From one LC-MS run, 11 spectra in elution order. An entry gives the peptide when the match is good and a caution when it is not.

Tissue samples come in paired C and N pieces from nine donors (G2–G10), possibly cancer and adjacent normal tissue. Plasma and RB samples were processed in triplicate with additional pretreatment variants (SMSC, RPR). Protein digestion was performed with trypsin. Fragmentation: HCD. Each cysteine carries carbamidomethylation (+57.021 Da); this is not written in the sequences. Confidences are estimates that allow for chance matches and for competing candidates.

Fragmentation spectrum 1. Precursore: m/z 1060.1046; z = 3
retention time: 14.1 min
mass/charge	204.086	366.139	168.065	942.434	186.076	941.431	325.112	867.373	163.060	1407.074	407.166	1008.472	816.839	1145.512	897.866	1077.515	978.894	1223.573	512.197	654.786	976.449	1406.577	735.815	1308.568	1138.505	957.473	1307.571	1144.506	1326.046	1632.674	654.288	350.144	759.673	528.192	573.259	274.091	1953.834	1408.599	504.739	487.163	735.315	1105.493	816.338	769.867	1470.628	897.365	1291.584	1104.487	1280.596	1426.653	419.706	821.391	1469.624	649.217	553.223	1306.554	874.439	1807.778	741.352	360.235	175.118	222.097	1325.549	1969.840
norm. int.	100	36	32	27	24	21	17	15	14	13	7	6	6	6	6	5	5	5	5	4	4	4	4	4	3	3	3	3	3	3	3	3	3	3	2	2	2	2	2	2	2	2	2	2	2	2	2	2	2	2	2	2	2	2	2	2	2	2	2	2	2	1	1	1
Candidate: no reliable match
Measured neutral mass: 3177.292 Da

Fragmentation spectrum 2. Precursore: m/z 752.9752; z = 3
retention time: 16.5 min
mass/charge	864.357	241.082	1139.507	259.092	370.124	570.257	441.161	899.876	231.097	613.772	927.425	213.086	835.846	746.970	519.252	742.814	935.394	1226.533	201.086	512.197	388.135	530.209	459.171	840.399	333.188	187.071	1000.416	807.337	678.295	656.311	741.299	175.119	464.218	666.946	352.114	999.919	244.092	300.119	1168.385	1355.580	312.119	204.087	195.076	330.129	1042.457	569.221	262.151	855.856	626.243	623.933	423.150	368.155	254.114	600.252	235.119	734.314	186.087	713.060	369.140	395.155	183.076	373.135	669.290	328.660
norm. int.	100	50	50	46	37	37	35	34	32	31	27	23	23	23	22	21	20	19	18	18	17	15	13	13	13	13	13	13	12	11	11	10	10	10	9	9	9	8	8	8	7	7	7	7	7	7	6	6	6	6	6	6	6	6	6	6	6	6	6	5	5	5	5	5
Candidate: EEEAAGGEEESPDSSPHGEASR [99%]
Theoretical neutral mass: 2255.9051 Da
Cleavages seen: 18 of 21
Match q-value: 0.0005
Measured neutral mass: 2255.904 Da
Order not fixed by the main ion series: S15-P16, G18-E19
Matched peaks: {"y1": 175.119, "internal EA-H2O": 183.076, "internal AGG": 186.087, "internal GE": 187.071, "internal EA": 201.086, "internal PD": 213.086, "a2": 231.097, "internal PH": 235.119, "b2-H2O": 241.082, "internal GGE": 244.092, "b2": 259.092, "y2": 262.151, "internal SPD": 300.119, "internal EEA-H2O": 312.119, "y6^2+": 328.660, "internal EEA": 330.129, "y3": 333.188, "b3-H2O": 370.124, "internal GGEE": 373.135, "b3": 388.135, "b4-H2O": 441.161, "b4": 459.171, "y9^2+": 464.218, "b5-H2O": 512.197, "y5": 519.252, "b5": 530.209, "b6-H2O": 569.221, "y11^2+": 570.257, "y12^2+": 613.772, "y19^3+": 623.933, "b7-H2O": 626.243, "y6": 656.311, "y20^3+": 666.946, "y13-H2O^2+": 669.290, "y13^2+": 678.295, "y14^2+": 742.814, "p-H2O^3+": 746.970, "y15^2+": 807.337, "y16^2+": 835.846, "y8": 840.399, "y17^2+": 864.357, "y18^2+": 899.876, "y9": 927.425, "y19^2+": 935.394, "y20^2+": 999.919, "y20^2+ iso1": 1000.416, "y10": 1042.457, "y11": 1139.507, "y12": 1226.533, "y13": 1355.580}

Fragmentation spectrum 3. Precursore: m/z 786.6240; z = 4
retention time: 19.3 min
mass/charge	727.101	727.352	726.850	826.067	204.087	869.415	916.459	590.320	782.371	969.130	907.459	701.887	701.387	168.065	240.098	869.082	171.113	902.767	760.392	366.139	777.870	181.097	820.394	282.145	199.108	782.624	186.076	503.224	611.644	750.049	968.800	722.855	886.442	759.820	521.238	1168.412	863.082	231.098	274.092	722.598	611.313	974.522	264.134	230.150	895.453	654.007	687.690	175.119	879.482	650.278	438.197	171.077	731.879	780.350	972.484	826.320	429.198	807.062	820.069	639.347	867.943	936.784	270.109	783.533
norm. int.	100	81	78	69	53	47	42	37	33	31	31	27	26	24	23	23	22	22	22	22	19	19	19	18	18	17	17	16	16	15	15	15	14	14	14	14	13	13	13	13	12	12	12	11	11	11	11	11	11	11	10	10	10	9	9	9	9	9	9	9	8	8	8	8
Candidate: (-17.03)-QQPTTEGGDGETKPSQGPADGSRPEPQRPR [90%]
Theoretical neutral mass: 3142.4664 Da
Cleavages seen: 14 of 29
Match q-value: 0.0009
Measured neutral mass: 3142.467 Da
Order not fixed by the main ion series: Q1-Q2, P3-T4, G8-E11, S15-Q16, P18-D20, G21-R23, P24-P29
Matched peaks: {"y1": 175.119, "b2": 240.098, "internal PTTE": 429.198, "b4": 438.197, "b5-H2O": 521.238, "y10^2+": 590.320, "y17^3+": 611.313, "y17^3+ iso1": 611.644, "b6-H2O": 650.278, "y18^3+": 654.007, "y19^3+": 687.690, "y28^4+": 726.850, "y28^4+ iso1": 727.101, "y28^4+ iso2": 727.352, "y13^2+": 731.879, "y14^2+": 760.392, "p-NH3^4+": 782.371, "p-NH3^4+ iso1": 782.624, "y23^3+": 807.062, "y24^3+": 826.067, "y16^2+": 867.943, "y25^3+": 869.082, "y25^3+ iso1": 869.415, "y7": 879.482, "y26^3+": 902.767, "y17-H2O^2+": 907.459, "y17^2+": 916.459, "y28^3+": 968.800, "y28^3+ iso1": 969.130}

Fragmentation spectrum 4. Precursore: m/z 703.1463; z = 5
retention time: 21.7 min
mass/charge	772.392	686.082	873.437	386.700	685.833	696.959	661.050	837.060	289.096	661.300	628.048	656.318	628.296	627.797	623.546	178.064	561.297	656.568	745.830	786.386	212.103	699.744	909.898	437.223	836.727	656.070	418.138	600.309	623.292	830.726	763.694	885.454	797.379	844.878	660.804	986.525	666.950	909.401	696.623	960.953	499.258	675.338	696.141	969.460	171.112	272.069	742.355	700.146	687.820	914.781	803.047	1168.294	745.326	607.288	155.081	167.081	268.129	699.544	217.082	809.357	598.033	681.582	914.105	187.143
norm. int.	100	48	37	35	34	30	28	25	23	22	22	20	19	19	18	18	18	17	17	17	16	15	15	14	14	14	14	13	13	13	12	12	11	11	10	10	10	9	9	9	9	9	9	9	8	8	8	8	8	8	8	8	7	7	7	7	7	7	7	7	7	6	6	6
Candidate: TPTSLHSHTSSTHHPEVTPTSTTTITPNPTSTR [60%]
Measured neutral mass: 3510.695 Da
Matched peaks: {"a2": 171.112, "y7^2+": 386.700, "y8^2+": 437.223, "y5": 561.297, "y6": 675.338, "b13^2+": 687.820, "p-H2O^5+": 699.544, "p-NH3^5+": 699.744, "y7": 772.392, "y8": 873.437, "b26^3+": 914.105, "b18^2+": 969.460, "y9": 986.525}

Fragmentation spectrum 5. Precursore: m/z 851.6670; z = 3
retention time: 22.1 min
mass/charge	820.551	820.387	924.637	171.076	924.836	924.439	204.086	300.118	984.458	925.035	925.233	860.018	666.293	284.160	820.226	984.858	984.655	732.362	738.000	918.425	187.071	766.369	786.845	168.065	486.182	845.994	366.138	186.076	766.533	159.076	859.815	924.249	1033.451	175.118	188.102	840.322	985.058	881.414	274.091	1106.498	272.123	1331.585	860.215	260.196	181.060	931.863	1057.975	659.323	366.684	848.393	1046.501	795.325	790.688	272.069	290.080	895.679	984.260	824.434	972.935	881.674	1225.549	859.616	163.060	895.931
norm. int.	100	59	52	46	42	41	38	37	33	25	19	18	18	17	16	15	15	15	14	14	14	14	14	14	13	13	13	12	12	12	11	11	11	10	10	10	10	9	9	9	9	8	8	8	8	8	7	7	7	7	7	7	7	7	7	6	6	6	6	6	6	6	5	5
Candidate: ECGTNECLDNNGGCSHVCNDLK [60%]
Measured neutral mass: 2551.979 Da
Matched peaks: {"y2": 260.196, "b2-H2O": 272.069, "b2": 290.080, "y14^2+": 795.325, "p-NH3^3+": 845.994}

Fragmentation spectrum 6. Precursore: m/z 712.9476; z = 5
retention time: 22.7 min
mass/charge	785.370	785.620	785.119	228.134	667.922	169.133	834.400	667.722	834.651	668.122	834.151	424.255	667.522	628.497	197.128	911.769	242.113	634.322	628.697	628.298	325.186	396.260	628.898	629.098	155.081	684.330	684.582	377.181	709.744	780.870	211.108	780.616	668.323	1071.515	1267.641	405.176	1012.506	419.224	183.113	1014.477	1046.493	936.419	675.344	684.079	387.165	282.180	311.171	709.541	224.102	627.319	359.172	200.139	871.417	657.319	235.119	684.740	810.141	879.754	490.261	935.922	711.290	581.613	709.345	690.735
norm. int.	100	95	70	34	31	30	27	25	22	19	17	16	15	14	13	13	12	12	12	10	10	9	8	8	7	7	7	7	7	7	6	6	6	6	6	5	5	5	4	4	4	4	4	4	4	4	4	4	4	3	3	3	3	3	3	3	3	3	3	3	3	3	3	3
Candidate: LNPVPGSYPTQSCHPHLSPSHPVSQTQHASGQK [90%]
Theoretical neutral mass: 3559.7015 Da
Cleavages seen: 9 of 32
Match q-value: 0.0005
Measured neutral mass: 3559.702 Da
Order not fixed by the main ion series: L1-N2, P5-Y8, P9-H21, P22-V23, S24-Q27, S30-K33
Matched peaks: {"a2": 200.139, "b2-NH3": 211.108, "b2": 228.134, "b3": 325.186, "a4": 396.260, "y4": 419.224, "b4": 424.255, "y5": 490.261, "y6": 627.319, "y12^2+": 634.322, "y31^5+": 667.522, "y31^5+ iso1": 667.722, "y31^5+ iso2": 667.922, "y31^5+ iso3": 668.122, "p-H2O^5+": 709.345, "p-NH3^5+": 709.541, "p-NH3^5+ iso1": 709.744, "y25^3+": 911.769, "y29^3+": 1046.493, "y10": 1071.515, "y12": 1267.641}

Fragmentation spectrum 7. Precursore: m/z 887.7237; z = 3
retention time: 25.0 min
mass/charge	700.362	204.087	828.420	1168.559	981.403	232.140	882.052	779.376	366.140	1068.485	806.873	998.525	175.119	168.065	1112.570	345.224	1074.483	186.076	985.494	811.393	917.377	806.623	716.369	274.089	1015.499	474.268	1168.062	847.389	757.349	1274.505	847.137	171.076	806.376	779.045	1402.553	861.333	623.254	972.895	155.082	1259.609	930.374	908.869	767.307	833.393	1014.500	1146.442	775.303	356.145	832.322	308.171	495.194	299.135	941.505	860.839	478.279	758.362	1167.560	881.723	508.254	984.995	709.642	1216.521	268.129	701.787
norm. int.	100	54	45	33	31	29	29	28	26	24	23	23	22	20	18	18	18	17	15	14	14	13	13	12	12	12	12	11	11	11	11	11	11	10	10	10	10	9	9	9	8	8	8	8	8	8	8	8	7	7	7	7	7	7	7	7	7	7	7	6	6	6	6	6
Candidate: DNQHQGSYSEGAQM(+15.99)NGIQPEEIGR [99%]
Theoretical neutral mass: 2660.1521 Da
Cleavages seen: 16 of 23
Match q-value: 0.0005
Measured neutral mass: 2660.149 Da
Order not fixed by the main ion series: D1-H4, G6-S7, S9-E10, G11-A12, P19-E20
Matched peaks: {"y1": 175.119, "y2": 232.140, "y3": 345.224, "internal PEE": 356.145, "y4": 474.268, "b4": 495.194, "b5": 623.254, "y6": 700.362, "b13^2+": 701.787, "y14^2+": 758.362, "b7": 767.307, "b14^2+": 775.303, "y7-NH3": 811.393, "y7": 828.420, "b15^2+": 832.322, "b16^2+": 860.839, "b16^2+ iso1": 861.333, "p-H2O^3+": 881.723, "p-NH3^3+": 882.052, "b17-NH3^2+": 908.869, "b17^2+": 917.377, "b8": 930.374, "y8": 941.505, "b18-NH3^2+": 972.895, "b18^2+": 981.403, "y9": 998.525, "y10": 1112.570, "b10": 1146.442, "y11": 1259.609, "b12": 1274.505, "b13": 1402.553}

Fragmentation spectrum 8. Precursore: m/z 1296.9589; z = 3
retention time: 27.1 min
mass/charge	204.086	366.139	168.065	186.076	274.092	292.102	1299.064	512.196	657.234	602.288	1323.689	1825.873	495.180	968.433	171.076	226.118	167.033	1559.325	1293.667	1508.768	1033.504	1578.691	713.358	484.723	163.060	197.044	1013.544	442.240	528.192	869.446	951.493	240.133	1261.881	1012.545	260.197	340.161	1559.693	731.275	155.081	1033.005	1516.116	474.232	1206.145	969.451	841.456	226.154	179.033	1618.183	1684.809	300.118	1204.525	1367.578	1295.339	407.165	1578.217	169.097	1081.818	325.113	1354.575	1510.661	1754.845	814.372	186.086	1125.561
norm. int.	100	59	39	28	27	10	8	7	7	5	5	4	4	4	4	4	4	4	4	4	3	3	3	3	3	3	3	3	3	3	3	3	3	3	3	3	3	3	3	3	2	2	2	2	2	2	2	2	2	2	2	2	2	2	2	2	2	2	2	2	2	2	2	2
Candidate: GSSPQNTTTPKPSVEGQQPAAAAACEPVDHAQSESILK [60%]
Measured neutral mass: 3887.855 Da
Matched peaks: {"y2": 260.197, "y9": 1012.545, "y9 iso1": 1013.544, "y20^2+": 1033.005, "y20^2+ iso1": 1033.504, "y12": 1323.689, "y16": 1754.845, "y17": 1825.873}

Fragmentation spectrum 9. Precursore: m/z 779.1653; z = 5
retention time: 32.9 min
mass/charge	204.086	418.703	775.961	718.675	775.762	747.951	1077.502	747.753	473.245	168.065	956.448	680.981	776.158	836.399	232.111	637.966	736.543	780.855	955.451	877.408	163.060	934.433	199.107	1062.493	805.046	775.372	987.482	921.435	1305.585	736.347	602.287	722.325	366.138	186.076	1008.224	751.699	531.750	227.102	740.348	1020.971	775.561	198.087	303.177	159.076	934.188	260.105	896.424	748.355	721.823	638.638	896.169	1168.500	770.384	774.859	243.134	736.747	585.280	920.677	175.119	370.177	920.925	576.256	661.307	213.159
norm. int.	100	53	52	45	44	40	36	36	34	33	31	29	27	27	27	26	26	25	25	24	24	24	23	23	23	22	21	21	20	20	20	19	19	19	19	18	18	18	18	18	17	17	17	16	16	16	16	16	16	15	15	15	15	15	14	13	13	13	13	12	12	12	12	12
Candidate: ASGPPGNEHLYENLCVLEASPTLHGGEPEPHEGPGSR [90%]
Theoretical neutral mass: 3890.7918 Da
Cleavages seen: 16 of 36
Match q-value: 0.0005
Measured neutral mass: 3890.790 Da
Order not fixed by the main ion series: A1-S2, G3-L14, P21-L23, G25-E27, P28-E29, G33-S36
Matched peaks: {"b2": 159.076, "y1": 175.119, "b3-H2O": 198.087, "internal PT": 199.107, "internal VL": 213.159, "internal EP": 227.102, "internal CV-CO": 232.111, "internal LE": 243.134, "internal CV": 260.105, "y7^2+": 370.177, "y8^2+": 418.703, "y5": 473.245, "y10^2+": 531.750, "y17^3+": 585.280, "y6": 602.287, "y19^3+": 637.966, "y20^3+": 680.981, "y21^3+": 718.675, "y14^2+": 721.823, "y7-NH3": 722.325, "b14^2+": 740.348, "y22^3+": 751.699, "p-H2O^5+": 775.561, "p-NH3^5+": 775.762, "p-NH3^5+ iso1": 775.961, "p-NH3^5+ iso2": 776.158, "y23^3+": 805.046, "y8": 836.399, "y17^2+": 877.408, "y18^2+": 920.925, "y18^2+ iso1": 921.435, "y19^2+": 956.448, "y20^2+": 1020.971, "y10": 1062.493, "y21^2+": 1077.502, "y13": 1305.585}

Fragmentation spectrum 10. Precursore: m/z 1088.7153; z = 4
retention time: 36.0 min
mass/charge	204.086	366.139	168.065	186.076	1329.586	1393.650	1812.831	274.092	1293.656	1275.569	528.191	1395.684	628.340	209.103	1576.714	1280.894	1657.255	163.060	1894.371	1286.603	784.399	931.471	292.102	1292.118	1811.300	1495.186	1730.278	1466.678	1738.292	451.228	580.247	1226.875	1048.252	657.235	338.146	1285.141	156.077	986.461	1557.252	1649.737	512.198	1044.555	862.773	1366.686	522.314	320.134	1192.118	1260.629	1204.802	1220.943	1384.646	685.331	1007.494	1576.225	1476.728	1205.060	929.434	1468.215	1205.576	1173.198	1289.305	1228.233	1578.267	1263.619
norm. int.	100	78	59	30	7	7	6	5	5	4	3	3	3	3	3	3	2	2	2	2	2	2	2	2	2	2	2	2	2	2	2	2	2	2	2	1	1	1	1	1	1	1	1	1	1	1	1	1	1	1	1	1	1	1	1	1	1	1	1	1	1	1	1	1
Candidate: SCPEEQYWDPLLGTCMSCKTICNHQSQRTCAAFCR [55%]
Measured neutral mass: 4350.832 Da
Matched peaks: {"y11": 1384.646, "y29^2+": 1811.300}

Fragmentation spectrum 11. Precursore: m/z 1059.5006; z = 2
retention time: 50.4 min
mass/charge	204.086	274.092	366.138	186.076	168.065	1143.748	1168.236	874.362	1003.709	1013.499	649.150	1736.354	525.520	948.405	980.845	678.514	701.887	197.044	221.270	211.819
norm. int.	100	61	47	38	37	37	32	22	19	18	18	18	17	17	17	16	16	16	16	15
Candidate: not identified
Measured neutral mass: 2116.987 Da